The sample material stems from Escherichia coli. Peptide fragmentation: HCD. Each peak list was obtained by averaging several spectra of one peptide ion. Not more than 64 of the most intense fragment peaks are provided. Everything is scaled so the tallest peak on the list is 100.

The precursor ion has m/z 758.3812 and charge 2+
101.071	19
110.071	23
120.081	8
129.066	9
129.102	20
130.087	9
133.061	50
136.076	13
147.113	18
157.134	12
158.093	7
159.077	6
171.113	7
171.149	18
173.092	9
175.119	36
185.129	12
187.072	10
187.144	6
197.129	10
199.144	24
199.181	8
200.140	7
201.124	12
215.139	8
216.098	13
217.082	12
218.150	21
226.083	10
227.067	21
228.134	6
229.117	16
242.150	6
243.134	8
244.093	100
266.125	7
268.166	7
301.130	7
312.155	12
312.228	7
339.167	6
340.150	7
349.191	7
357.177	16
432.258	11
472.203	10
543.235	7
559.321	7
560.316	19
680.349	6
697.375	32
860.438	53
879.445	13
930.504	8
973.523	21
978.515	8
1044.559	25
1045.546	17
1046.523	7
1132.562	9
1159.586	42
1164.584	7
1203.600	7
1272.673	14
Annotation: 175.119 (y1); 432.258 (y4); 560.316 (y5); 697.375 (y6); 349.191 (y6^2); 860.438 (y7); 973.523 (y8); 1044.559 (y9); 1159.586 (y10); 1272.673 (y11); 244.093 (b2); 357.177 (b3); 472.203 (b4); 158.093 (y1-NH3); 680.349 (y6-NH3); 226.083 (b2-H2O); 227.067 (b2-NH3); 339.167 (b3-H2O); 340.150 (b3-NH3); 216.098 (a2); 157.134 (int(AI-CO)); 159.077 (int(TG)); 185.129 (int(AI)); 187.072 (int(DA)); 201.124 (int(ID-CO)); 229.117 (int(ID)); 242.150 (int(QI)); 266.125 (int(HQ)); 301.130 (int(YH)); 101.071 (immonium Q); 110.071 (immonium H); 136.076 (immonium Y); 1045.546 (y9 M+1)
Assignment: DQIDAIYHQTGVR
Certainty: 0.99
PTMs: none; Calculated mass: 1514.7478 Da; Intensity explained: 63%; Bonds covered: 9 of 12; From protein: Phosphoenolpyruvate synthase regulatory protein (ppsR, P0A8A4); Position in protein: 54-66; Residues the ladder does not order: D1-Q2, T10-V12